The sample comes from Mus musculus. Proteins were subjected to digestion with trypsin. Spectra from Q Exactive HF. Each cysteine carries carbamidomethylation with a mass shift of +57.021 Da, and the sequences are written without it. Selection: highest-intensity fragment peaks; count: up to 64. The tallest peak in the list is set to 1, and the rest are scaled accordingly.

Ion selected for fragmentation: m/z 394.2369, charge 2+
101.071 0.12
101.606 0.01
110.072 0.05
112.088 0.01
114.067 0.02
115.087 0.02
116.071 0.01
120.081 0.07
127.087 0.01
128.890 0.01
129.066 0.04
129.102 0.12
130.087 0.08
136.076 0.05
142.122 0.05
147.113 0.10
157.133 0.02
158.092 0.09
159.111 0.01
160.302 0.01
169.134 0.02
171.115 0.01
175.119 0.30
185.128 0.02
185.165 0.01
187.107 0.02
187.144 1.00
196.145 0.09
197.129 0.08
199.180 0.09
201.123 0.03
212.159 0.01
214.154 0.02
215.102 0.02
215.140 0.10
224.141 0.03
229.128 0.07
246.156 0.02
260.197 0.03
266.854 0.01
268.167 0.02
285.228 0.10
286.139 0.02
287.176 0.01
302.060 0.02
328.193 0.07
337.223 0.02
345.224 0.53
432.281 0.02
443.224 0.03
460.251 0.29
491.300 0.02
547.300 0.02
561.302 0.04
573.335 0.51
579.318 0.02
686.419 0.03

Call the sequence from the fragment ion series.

The precursor at m/z 394.2369, charge 2+, has a neutral mass of 786.459 Da.

For the y series, read from the C-terminus and start from water plus a proton (19.018):
y1 175.119: +156.101 = R
y2 246.156: +71.037 = A
y3 345.224: +99.068 = V
y4 460.251: +115.027 = D
y5 573.335: +113.084 = L/I
y6 686.419: +113.084 = L/I
Last y ion to whole peptide (MH+): 101.05 = T

We match the spectrum to TLIDVAR, calculated mass 786.460 Da. The steps do not tell L from I, so the letters chosen there are not shown by the ladders.

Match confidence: very high, 99%
Fragment matches: {"R-NH3 immonium": 112.088, "y1-NH3": 158.092, "int(VA)": 171.115, "y1": 175.119, "int(DV-CO)": 187.107, "a2": 187.144, "b2-H2O": 197.129, "int(DV)": 215.102, "b2": 215.140, "y2-NH3": 229.128, "y2": 246.156, "int(DVA)": 286.139, "y3": 345.224, "y4-NH3": 443.224, "y4": 460.251, "y5": 573.335, "y6": 686.419}